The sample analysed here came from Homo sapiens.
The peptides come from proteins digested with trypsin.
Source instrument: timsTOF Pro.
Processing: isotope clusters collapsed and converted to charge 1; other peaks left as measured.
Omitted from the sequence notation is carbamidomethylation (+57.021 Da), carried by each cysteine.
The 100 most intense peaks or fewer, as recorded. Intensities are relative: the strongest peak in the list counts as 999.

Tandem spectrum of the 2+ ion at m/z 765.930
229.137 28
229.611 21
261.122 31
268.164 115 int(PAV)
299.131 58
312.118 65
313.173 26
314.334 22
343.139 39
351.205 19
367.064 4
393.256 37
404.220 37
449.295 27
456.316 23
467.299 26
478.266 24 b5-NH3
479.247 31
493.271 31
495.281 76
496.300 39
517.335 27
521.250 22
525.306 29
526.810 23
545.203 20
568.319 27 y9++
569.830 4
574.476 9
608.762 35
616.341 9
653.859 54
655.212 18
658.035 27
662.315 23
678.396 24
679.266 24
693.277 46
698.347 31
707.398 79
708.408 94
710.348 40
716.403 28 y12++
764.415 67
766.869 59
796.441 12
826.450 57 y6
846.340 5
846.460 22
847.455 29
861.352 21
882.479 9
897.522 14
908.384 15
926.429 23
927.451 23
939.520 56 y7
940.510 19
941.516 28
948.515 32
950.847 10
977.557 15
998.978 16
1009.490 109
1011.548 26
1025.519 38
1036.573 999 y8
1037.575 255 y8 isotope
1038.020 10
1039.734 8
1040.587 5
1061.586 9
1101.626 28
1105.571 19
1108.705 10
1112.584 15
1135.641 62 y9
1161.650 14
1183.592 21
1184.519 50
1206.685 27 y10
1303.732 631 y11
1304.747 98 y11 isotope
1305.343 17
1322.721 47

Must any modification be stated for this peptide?
No, none.

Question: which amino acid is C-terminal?
It is arginine (R).

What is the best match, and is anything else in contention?
VQPAVPLQCLLHR, very high

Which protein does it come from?
WD repeat-containing protein 81 (WDR81, Q562E7), residues 757 to 769.

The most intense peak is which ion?
Identity of m/z 1036.573: y8 - the last 8 residues (PLQCLLHR), charge 1+.